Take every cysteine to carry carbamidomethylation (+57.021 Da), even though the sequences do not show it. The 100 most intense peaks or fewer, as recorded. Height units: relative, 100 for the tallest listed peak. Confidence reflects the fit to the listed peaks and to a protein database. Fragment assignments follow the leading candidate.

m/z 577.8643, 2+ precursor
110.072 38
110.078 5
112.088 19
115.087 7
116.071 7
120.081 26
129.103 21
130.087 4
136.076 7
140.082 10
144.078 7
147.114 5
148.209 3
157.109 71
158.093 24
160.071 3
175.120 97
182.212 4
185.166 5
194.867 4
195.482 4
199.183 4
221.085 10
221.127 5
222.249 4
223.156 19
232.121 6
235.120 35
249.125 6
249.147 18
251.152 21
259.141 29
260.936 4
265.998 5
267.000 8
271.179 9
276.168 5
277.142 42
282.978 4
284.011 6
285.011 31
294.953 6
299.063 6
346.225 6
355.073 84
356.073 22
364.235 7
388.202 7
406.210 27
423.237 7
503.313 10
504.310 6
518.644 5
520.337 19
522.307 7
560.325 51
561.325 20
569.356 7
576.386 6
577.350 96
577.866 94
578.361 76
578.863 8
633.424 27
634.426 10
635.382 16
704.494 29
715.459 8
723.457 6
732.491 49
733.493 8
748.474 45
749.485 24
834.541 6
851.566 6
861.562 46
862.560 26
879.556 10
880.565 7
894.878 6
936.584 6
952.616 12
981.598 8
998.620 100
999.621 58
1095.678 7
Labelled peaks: 175.120: y_1, 276.168: y_2, 423.237: y_3, 522.307: y_4, 748.474: y_6, 861.562: y_7, 998.620: y_8, 520.337: b_4, 633.424: b_5, 732.491: b_6, 879.556: b_7, 157.109: y_1-H2O, 158.093: y_1-NH3, 259.141: y_2-NH3, 406.210: y_3-NH3, 981.598: y_8-NH3, 277.142: b_2-NH3, 503.313: b_4-NH3, 715.459: b_6-NH3, 704.494: a_6, 851.566: a_7, 569.356: precursor-NH3²⁺, 577.866: precursor²⁺, 223.156: HI-CO internal, 249.125: FT internal, 251.152: HI internal, 364.235: HII internal, 110.072: imm(H), 112.088: imm(R-NH3), 120.081: imm(F), 634.426: b_5 iso1, 733.493: b_6 iso1, 862.560: y_7 iso1, 880.565: b_7 iso1, 999.621: y_8 iso1
Candidate: RHIIIVFTR (99%)
PTMs: none
Formula: C54H91N17O11
Calculated monoisotopic mass: 1153.7084 Da
Matched intensity: 58%
Organism: Homo sapiens
Precursor neutral mass: 1153.714 Da
Order taken from the database: none

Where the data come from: In terms of species, the sample is from Homo sapiens. Proteolysis: trypsin. The technique used to fragment the peptides was HCD.